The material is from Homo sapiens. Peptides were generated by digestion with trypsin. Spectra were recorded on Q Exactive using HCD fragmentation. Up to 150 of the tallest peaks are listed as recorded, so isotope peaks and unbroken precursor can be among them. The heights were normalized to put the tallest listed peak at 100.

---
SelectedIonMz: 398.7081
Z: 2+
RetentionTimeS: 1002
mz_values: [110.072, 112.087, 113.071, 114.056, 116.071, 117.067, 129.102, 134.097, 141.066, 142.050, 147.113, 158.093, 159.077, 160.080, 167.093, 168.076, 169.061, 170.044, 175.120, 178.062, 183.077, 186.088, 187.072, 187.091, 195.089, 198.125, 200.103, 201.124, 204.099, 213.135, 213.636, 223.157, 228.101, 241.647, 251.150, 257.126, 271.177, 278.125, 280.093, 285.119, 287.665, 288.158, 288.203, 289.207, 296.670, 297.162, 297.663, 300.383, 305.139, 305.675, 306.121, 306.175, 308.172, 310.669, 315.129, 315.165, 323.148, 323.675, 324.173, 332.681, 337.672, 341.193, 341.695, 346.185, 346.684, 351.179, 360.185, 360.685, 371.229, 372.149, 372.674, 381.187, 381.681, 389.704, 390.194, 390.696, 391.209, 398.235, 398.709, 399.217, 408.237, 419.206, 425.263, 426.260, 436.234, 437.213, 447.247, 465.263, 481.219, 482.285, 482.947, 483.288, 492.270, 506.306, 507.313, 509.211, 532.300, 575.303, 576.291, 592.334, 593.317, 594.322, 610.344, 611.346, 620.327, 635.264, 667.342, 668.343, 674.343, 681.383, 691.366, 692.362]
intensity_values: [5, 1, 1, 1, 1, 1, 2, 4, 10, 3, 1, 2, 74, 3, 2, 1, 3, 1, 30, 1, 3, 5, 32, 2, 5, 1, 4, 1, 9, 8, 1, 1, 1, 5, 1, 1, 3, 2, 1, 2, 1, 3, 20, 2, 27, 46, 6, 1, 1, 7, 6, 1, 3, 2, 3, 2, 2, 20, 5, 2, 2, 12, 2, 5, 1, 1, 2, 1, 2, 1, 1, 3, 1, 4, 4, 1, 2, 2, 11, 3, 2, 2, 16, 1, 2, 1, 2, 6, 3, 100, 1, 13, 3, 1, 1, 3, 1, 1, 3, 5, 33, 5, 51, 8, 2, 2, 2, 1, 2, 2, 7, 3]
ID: DAQGHLR (99%)
Mass error: +3.6 ppm | Share of listed intensity explained: 74% | Protein's organism: Homo sapiens | Observed mass: 795.402 Da | Cleavage: one end was not made by the enzyme | Stretches of unproven order: none
Fragment annotation:
mz,ion
110.072,Imm-H
112.087,Imm-R-17
158.093,y1-17
159.077,a2
160.080,a2 iso1
167.093,internal-GH-28
169.061,b2-18
175.120,y1
186.088,internal-QG
187.072,b2
195.089,internal-GH
200.103,internal-AQ
223.157,internal-HL-28
241.647,y4(2+)
251.150,internal-HL
257.126,internal-AQG
271.177,y2-17
288.203,y2
289.207,y2 iso1
297.162,y5-17(2+)
297.663,y5-17(2+) iso1
305.675,y5(2+)
306.175,y5(2+) iso1
308.172,internal-GHL
315.129,b3
323.148,internal-QGH
332.681,y6-17(2+)
341.193,y6(2+)
341.695,y6(2+) iso1
372.149,b4
389.704,p-18(2+)
390.194,p-17(2+)
390.696,p-17(2+) iso1
398.709,p(2+)
408.237,y3-17
425.263,y3
436.234,internal-QGHL
465.263,y4-17
481.219,a5
482.285,y4
483.288,y4 iso1
509.211,b5
593.317,y5-17
594.322,y5-17 iso1
610.344,y5
611.346,y5 iso1
681.383,y6